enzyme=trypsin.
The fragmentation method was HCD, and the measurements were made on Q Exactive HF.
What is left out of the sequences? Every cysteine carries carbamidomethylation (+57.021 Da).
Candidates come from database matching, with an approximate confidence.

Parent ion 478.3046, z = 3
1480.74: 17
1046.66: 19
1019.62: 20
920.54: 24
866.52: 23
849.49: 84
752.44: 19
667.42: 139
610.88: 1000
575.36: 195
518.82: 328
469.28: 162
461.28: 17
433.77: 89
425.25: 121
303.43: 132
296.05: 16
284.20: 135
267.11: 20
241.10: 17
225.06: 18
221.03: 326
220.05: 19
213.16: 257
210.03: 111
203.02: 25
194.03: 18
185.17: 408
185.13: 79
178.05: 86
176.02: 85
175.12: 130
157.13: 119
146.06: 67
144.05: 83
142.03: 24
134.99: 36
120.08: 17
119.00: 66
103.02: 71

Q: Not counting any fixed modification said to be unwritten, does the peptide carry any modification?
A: None to report.

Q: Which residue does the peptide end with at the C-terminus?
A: That is arginine (R).

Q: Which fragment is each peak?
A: 610.88 is y11 2+, 185.17 is a2, 518.82 is y9 2+, 213.16 is b2, 575.36 is y10 2+, 469.28 is y8 2+, 667.42 is y12 2+, 284.20 is b3, 175.12 is y1, 425.25 is y7-NH3 2+, 157.13 is LA-CO internal, 433.77 is y7 2+, 849.49 is y7-NH3, 185.13 is LA internal, 920.54 is y8-NH3, 866.52 is y7, 752.44 is y6-NH3

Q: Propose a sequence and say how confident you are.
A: VLAIVAPPRELVR [0.99]

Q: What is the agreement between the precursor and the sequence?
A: That is an error of -0.4 ppm, since the calculated m/z is 478.3048.

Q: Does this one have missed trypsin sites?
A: Cleavage was missed after R9, for a total of 1.

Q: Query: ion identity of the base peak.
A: The peak at m/z 610.88 comes from y11 2+, that is, the last 11 residues (AIVAPPRELVR), charge 2+.